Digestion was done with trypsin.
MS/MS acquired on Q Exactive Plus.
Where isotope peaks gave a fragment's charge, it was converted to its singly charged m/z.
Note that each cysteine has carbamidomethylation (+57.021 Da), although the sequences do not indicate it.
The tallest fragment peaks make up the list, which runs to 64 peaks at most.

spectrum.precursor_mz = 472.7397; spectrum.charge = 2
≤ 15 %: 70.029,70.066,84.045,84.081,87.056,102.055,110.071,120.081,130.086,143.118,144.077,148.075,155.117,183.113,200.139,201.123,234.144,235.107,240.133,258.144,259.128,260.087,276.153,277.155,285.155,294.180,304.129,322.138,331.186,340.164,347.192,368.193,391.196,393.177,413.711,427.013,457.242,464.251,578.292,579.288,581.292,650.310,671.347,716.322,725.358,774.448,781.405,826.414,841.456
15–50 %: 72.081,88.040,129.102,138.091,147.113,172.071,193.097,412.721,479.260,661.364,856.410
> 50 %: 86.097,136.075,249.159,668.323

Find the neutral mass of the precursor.
With 1.00728 as the proton mass, (m/z − 1.00728) × 2 = 943.465 Da.

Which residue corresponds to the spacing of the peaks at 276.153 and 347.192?
The interval measures 71.039 and matches alanine (A), residue mass 71.037.

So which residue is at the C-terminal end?
Lysine (K)

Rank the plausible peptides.
YLSSFAEK
Confidence in the match: confident
Alternatives: none close

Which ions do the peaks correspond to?
y1	147.113
y2	276.153
y3	347.192
y5	581.292
y6	668.323
y7	781.405
b2	277.155
y1-H2O	129.102
y1-NH3	130.086
y2-H2O	258.144
y2-NH3	259.128
y6-H2O	650.310
a2	249.159
int(LS-H2O)	183.113
int(LS)	201.123
int(SF)	235.107
int(SSF-H2O)	304.129
int(SSF)	322.138
int(SSFA)	393.177
imm(E-H2O)	84.045
imm(K-NH3)	84.081
imm(L/I)	86.097
imm(E)	102.055
imm(F)	120.081
imm(Y)	136.075

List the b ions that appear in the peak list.
b2.

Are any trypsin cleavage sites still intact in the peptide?
No missed cleavages.